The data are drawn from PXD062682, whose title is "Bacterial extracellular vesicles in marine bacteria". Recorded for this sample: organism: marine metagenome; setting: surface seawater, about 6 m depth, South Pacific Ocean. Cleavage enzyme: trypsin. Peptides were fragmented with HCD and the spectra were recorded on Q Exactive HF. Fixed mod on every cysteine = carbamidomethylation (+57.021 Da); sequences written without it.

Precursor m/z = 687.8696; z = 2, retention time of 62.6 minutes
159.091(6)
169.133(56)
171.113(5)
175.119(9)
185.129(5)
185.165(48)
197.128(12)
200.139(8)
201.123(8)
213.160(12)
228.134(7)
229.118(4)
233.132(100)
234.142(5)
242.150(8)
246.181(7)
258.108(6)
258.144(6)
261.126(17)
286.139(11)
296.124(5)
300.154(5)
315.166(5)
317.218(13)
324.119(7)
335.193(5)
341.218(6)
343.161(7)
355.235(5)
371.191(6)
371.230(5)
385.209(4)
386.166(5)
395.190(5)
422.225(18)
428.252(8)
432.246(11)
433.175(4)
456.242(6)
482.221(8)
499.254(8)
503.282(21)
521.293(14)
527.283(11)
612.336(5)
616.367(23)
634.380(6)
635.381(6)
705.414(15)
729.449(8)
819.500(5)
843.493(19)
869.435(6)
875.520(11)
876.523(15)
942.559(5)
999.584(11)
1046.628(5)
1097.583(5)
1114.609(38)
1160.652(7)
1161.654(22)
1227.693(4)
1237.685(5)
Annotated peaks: b2-CH4SO 197.128; a2 233.132; y2 246.181; internal ADA 258.108; b2 261.126; internal LN(+0.98)G 286.139; internal LAD 300.154; y3 317.218; internal NIL 341.218; internal LADA 371.191; internal LN(+0.98)GV 385.209; internal N(+0.98)GVN 386.166; y4 432.246; b4 433.175; y5 503.282; y6 616.367; y7 729.449; y8 843.493; y9 942.559; y10 999.584; y11-NH3 1097.583; y11 1114.609; y12 1227.693
Candidates:
#1 M(+15.99)LN(+0.98)GVNILADAVK: high
Chemical formula: C59H103N15O20S | Monoisotopic mass: 1373.7225 Da | Precursor error: +1.6 ppm | Order taken from the database: V12-K13